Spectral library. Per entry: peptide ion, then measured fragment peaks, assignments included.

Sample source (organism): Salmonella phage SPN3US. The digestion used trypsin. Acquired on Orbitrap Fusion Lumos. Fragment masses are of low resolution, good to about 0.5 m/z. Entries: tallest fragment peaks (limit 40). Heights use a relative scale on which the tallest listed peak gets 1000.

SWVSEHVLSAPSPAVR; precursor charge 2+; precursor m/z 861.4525
1) 110.1|367 <immonium H>
2) 129.1|286
3) 130.1|227
4) 175.1|503 <y1+>
5) 185.1|203
6) 187.1|252
7) 209.1|224
8) 237.2|217
9) 246.1|402 <a2+>
10) 256.2|246 <y2-H2O+ or b2-H2O+>
11) 272.2|175
12) 274.1|924 <y2+ or b2+>
13) 275.1|260
14) 303.2|200
15) 354.1|281
16) 373.2|227 <b3+>
17) 416.3|180
18) 425.2|196 <y4-NH3+>
19) 442.2|212 <y4+>
20) 453.3|226
21) 454.2|179
22) 567.5|287 <y11++>
23) 626.3|559 <y6+>
24) 627.3|385
25) 697.4|338 <y7+>
26) 698.3|443 <a6+>
27) 726.3|319 <b6+>
28) 727.3|274
29) 784.3|664 <y8+>
30) 785.4|447
31) 825.4|190 <b7+>
32) 826.4|225
33) 853.1|242
34) 897.5|939 <y9+>
35) 898.4|1000
36) 996.5|418 <y10+>
37) 997.5|499
38) 1133.5|186 <y11+>
39) 1134.5|331
40) 1350.6|173
Conf.: 90%
Runners-up: SWVSEHVLSAPSPVAR (10%)

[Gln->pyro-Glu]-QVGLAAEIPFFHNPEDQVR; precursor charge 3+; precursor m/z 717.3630
1) 110.3|297 <immonium H>
2) 120.3|283 <immonium F>
3) 136.3|303
4) 143.2|374
5) 175.3|520 <y1+>
6) 183.3|282 <a2+>
7) 185.3|273
8) 187.3|262
9) 201.3|359
10) 215.3|242
11) 217.3|247
12) 229.3|235
13) 245.3|288
14) 261.3|238
15) 272.3|522
16) 300.3|283
17) 347.3|261
18) 353.3|688
19) 381.3|666 <b4+>
20) 402.4|329 <y3+>
21) 446.4|264
22) 452.3|465 <b5+>
23) 472.6|241
24) 571.5|371 <y9++>
25) 689.4|348
26) 693.3|665 <y11++>
27) 693.9|1000
28) 699.4|247
29) 743.4|722 <y6+>
30) 744.4|246 <y6+ iso1>
31) 750.1|353 <y12++>
32) 790.4|355
33) 831.4|265
34) 849.4|261
35) 850.4|345 <y14++>
36) 857.4|408 <y7+>
37) 891.4|519
38) 962.5|326
39) 994.5|327 <y8+>
40) 1004.5|239
Conf.: 99%

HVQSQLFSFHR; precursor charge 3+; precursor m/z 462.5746
1) 110.2|394 <immonium H>
2) 120.2|1000 <immonium F>
3) 129.1|348
4) 130.2|214
5) 136.1|377
6) 147.2|279
7) 171.2|334
8) 175.2|573 <y1+>
9) 185.2|235
10) 207.2|420
11) 208.2|397
12) 209.2|261
13) 215.2|229
14) 219.2|291 <b2-H2O+>
15) 228.1|246
16) 235.2|246
17) 236.2|227
18) 237.2|349 <b2+>
19) 265.1|231
20) 278.2|226
21) 279.2|238
22) 295.2|310
23) 321.2|584
24) 347.2|485 <y5++ or b6++>
25) 362.2|262
26) 364.2|351
27) 365.2|244
28) 366.2|278
29) 392.2|401
30) 418.2|255
31) 435.2|355
32) 445.2|357
33) 452.2|240 <b4+>
34) 469.2|234
35) 546.3|652 <y4+>
36) 547.3|316 <y4+ iso1>
37) 580.3|311 <b5+>
38) 581.3|222
39) 693.3|603 <y5+ or b6+>
40) 694.3|406
Conf.: 99%